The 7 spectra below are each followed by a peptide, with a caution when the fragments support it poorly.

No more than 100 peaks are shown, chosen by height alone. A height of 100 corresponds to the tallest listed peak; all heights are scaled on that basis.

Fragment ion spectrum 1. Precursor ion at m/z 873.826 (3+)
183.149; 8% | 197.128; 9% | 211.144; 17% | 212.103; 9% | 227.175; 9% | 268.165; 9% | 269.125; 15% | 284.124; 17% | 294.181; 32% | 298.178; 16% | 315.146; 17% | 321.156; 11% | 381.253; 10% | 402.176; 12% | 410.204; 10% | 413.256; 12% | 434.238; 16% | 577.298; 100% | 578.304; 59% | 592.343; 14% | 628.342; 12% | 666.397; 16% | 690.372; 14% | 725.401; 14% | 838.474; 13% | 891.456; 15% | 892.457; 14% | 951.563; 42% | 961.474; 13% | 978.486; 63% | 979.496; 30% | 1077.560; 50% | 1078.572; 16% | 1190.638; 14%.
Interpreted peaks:
* 227.175 = b2
* 268.165 = internal GPI
* 294.181 = y2
* 298.178 = internal SPL
* 402.176 = internal WQS
* 413.256 = b3
* 628.342 = b5
* 725.401 = b6
* 838.474 = b7
* 951.563 = b8
Call: IIWQSPLIPN(deam)GPILVSNALPAEFK at M+1
How sure: 0.60
Alternatives: IIWQSPLIPNGPILVSN(deam)ALPAEFK at M+1 [0.10]

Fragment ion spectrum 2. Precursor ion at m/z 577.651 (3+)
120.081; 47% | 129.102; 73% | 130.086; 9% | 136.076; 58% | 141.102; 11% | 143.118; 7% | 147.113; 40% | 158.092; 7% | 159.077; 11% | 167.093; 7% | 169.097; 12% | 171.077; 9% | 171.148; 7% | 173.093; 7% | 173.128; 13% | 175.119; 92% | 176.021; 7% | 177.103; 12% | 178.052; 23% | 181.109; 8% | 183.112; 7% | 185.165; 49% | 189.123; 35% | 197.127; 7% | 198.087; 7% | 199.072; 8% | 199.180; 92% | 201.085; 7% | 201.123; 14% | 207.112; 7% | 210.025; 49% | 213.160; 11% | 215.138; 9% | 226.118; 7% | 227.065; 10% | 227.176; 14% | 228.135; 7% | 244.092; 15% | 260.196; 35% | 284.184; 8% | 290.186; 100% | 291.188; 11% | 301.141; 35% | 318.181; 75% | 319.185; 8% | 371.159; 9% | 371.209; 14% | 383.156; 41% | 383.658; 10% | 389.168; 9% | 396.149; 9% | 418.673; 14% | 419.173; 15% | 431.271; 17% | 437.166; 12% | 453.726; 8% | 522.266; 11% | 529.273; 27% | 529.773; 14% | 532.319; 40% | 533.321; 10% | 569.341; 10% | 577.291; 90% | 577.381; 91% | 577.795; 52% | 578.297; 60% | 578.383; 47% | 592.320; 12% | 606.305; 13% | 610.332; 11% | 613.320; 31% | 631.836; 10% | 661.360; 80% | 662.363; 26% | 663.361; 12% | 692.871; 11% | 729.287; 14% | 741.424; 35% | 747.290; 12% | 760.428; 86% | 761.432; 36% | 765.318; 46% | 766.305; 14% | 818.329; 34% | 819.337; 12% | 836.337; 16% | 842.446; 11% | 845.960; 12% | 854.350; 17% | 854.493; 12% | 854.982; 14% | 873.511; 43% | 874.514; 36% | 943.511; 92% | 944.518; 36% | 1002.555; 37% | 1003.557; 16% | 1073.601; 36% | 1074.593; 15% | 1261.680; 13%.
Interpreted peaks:
* 158.092 = y1-NH3
* 175.119 = y1
* 199.180 = a2
* 227.176 = b2
* 389.168 = internal STAE
* 431.271 = y3
* 532.319 = y4
* 533.321 = y4 13C
* 661.360 = y5
* 662.363 = y5 13C
* 663.361 = y5 13C2
* 760.428 = y6
* 761.432 = y6 13C
* 873.511 = y7
* 874.514 = y7 13C
* 1002.555 = y8
* 1003.557 = y8 13C
* 1073.601 = y9
* 1261.680 = y11
Call: LIDQSTAEIVETAK(cam)R
How sure: 0.75

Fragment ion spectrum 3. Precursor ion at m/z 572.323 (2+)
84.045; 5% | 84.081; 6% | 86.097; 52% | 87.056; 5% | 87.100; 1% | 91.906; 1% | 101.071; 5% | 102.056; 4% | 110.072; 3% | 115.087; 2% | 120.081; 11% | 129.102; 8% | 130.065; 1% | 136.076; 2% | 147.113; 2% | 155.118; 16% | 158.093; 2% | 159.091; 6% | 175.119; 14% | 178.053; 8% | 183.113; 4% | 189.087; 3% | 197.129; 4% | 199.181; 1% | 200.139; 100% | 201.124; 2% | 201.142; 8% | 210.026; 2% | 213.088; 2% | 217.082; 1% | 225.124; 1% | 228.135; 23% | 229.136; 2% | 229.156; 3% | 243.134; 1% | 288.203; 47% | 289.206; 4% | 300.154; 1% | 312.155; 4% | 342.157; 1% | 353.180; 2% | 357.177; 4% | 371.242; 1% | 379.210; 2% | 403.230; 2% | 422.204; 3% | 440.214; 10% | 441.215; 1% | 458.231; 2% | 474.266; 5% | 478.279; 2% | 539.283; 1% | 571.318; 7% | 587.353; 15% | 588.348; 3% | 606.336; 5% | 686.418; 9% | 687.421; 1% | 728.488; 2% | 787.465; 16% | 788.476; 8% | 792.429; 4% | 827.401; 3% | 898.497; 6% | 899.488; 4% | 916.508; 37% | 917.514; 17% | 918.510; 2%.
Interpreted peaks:
* 84.045 = imm(E-H2O)
* 86.097 = imm(L/I)
* 87.056 = a1
* 87.100 = imm(L/I) 13C
* 102.056 = imm(E)
* 158.093 = y1-NH3
* 175.119 = y1
* 183.113 = internal TV-H2O
* 200.139 = a2
* 201.124 = internal TV
* 201.142 = a2 13C
* 225.124 = internal IE-H2O
* 228.135 = b2
* 229.136 = b2 13C
* 243.134 = internal IE
* 288.203 = y2
* 289.206 = y2 13C
* 300.154 = internal LAD
* 357.177 = b3
* 403.230 = y3
* 440.214 = b4-H2O
* 441.215 = b4-H2O 13C
* 474.266 = y4
* 539.283 = b5-H2O
* 587.353 = y5
* 686.418 = y6
* 687.421 = y6 13C
* 787.465 = y7
* 788.476 = y7 13C
* 898.497 = y8-H2O
* 899.488 = y8-NH3
* 916.508 = y8
* 917.514 = y8 13C
* 918.510 = y8 13C2
Call: (cam)-GIETVLADLR
How sure: 0.65

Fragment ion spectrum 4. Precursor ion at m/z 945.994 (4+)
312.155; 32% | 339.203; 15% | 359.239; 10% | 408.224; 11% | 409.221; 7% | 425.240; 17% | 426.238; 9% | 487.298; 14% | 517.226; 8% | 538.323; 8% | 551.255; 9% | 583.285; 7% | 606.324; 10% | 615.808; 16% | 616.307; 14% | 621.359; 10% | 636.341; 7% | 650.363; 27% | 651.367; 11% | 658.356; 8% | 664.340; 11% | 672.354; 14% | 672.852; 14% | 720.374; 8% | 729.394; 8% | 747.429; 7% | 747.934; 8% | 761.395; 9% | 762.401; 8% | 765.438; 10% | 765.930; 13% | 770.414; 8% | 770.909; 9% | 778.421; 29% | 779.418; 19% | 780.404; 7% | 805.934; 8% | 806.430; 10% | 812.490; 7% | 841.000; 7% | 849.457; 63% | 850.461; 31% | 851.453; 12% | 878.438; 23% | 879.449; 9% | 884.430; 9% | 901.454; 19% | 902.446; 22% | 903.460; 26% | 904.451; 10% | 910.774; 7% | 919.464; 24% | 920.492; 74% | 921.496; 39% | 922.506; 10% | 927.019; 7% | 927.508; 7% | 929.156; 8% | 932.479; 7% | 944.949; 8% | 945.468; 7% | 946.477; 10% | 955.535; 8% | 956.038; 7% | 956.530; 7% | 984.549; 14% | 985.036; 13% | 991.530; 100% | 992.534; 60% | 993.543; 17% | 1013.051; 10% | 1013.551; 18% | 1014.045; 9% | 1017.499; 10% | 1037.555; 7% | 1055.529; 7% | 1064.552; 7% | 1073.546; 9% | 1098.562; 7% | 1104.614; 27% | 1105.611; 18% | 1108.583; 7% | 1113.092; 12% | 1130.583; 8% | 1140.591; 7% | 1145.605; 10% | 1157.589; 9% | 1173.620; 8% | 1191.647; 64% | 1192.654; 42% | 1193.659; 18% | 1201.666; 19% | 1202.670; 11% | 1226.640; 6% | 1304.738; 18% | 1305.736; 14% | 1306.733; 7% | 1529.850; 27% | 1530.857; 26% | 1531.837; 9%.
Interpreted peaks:
* 312.155 = internal PVD
* 339.203 = internal PQI
* 359.239 = y3
* 425.240 = y7^2
* 426.238 = internal PQIS
* 487.298 = y4
* 538.323 = internal PVDLL
* 650.363 = y5
* 651.367 = y5 13C
* 761.395 = y6-NH3
* 762.401 = y6-NH3 13C
* 778.421 = y6
* 779.418 = y6 13C
* 849.457 = y7
* 850.461 = y7 13C
* 903.460 = y8-NH3
* 920.492 = y8
* 921.496 = y8 13C
* 922.506 = y8 13C2
* 991.530 = y9
* 992.534 = y9 13C
* 993.543 = y9 13C2
* 1104.614 = y10
* 1105.611 = y10 13C
* 1157.589 = y23-NH3^2
* 1173.620 = y11-H2O
* 1191.647 = y11
* 1192.654 = y11 13C
* 1193.659 = y11 13C2
* 1304.738 = y12
* 1305.736 = y12 13C
* 1306.733 = y12 13C2
* 1529.850 = y14
* 1530.857 = y14 13C
Call: QAN(deam)PAM(ox)KGPIPVDLLTASGSGLDPQISLAAAQYQLAR at M+1
How sure: 0.50
Alternatives: Q(deam)ANPAM(ox)KGPIPVDLLTASGSGLDPQISLAAAQYQLAR at M+1 [0.30]; QANPAM(ox)KGPIPVDLLTASGSGLDPQISLAAAQYQLAR at M+2 [0.05]
Deamidation and a 13C precursor both add about 1 Da.

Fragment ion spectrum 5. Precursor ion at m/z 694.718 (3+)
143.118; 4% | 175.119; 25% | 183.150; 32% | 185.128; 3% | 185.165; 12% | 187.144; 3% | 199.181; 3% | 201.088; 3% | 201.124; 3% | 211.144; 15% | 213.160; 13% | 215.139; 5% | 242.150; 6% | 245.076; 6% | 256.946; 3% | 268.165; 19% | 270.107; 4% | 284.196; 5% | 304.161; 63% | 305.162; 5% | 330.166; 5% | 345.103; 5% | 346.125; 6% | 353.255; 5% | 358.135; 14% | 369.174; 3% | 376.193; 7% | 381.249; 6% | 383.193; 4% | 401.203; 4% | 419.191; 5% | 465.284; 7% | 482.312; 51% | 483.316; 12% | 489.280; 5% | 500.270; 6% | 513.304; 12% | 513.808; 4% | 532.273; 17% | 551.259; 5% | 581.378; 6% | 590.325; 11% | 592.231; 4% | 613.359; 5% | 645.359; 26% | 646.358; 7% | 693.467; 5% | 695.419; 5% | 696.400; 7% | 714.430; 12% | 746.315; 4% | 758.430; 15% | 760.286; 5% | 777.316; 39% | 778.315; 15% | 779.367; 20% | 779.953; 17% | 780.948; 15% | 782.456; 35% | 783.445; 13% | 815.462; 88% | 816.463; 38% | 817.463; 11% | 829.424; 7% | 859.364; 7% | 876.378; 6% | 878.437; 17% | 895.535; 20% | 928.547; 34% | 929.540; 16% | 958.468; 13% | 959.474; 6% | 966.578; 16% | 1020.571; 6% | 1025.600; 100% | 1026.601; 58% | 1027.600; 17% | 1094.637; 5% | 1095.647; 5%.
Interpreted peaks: none
Call: no reliable match

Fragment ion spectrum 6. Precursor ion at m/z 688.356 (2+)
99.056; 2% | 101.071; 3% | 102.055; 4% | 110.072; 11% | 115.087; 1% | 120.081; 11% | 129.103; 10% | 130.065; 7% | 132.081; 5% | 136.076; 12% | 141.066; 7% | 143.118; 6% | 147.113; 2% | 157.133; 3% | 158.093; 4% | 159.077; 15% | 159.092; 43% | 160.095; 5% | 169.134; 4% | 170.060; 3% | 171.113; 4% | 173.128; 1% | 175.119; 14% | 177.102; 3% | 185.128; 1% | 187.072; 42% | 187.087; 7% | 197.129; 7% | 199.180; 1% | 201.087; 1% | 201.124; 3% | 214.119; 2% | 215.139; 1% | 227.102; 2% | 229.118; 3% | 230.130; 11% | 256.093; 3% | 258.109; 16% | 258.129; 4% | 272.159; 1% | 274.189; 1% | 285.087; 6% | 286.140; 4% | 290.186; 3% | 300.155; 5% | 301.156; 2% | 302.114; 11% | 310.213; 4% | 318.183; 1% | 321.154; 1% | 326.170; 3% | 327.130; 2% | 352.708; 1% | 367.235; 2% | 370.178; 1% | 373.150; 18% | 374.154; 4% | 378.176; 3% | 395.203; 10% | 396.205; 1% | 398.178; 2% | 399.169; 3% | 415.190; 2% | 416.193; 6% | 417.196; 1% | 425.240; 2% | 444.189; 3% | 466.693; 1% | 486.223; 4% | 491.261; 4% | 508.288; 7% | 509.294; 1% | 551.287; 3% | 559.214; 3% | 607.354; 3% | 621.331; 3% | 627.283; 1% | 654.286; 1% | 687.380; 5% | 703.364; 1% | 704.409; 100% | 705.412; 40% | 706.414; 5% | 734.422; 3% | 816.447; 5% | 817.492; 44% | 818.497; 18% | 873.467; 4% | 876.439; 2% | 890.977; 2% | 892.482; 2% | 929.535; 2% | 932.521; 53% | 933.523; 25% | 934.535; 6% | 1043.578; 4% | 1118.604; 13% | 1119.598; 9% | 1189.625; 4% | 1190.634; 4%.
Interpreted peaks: none
Call: no peptide assigned

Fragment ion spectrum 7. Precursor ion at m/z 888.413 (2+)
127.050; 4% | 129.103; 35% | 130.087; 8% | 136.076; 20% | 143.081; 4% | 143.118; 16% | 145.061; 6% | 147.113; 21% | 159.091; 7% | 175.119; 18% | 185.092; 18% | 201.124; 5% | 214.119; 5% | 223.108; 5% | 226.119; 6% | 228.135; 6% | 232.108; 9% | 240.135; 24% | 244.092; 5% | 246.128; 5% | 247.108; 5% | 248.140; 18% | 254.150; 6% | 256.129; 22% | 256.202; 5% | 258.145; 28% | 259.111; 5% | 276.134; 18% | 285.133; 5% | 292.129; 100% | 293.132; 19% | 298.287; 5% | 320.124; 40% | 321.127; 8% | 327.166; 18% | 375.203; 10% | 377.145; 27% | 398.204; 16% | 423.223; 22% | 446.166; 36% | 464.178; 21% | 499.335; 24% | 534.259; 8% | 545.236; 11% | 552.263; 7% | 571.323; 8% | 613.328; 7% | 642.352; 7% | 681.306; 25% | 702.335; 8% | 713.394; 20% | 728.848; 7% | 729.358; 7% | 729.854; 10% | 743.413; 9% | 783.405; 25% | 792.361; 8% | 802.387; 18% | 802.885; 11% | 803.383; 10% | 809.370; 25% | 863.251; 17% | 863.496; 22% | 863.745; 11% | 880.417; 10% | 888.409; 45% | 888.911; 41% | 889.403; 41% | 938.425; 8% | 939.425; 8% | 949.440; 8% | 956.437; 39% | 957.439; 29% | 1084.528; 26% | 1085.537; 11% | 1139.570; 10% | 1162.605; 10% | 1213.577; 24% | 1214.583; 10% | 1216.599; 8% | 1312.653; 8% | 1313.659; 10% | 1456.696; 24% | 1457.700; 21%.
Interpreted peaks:
* 129.103 = y1-H2O
* 130.087 = y1-NH3
* 145.061 = a1
* 147.113 = y1
* 248.140 = internal FQ-CO
* 258.145 = y2-H2O
* 276.134 = internal FQ
* 292.129 = a2
* 293.132 = a2 13C
* 320.124 = b2
* 321.127 = b2 13C
* 377.145 = b3
* 423.223 = y3
* 446.166 = b4-H2O
* 464.178 = b4
* 534.259 = y4-H2O
* 545.236 = b5-H2O
* 552.263 = y4
* 681.306 = y5
* 728.848 = y12^2
* 802.387 = y13^2
* 802.885 = y13^2 13C
* 803.383 = y13^2 13C2
* 809.370 = y6
* 888.409 = prec^2
* 888.911 = prec^2 13C
* 938.425 = y7-H2O
* 939.425 = y7-NH3
* 949.440 = b8-H2O
* 956.437 = y7
* 957.439 = y7 13C
* 1084.528 = y8
* 1085.537 = y8 13C
* 1213.577 = y9
* 1214.583 = y9 13C
* 1312.653 = y10
* 1313.659 = y10 13C
* 1456.696 = y12
* 1457.700 = y12 13C
Call: (cam)-DFGSVEKFQEEFEK
How sure: 0.70

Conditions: The digesting enzyme was trypsin. The mass spectrometer used was Q Exactive HF, with HCD as the fragmentation method.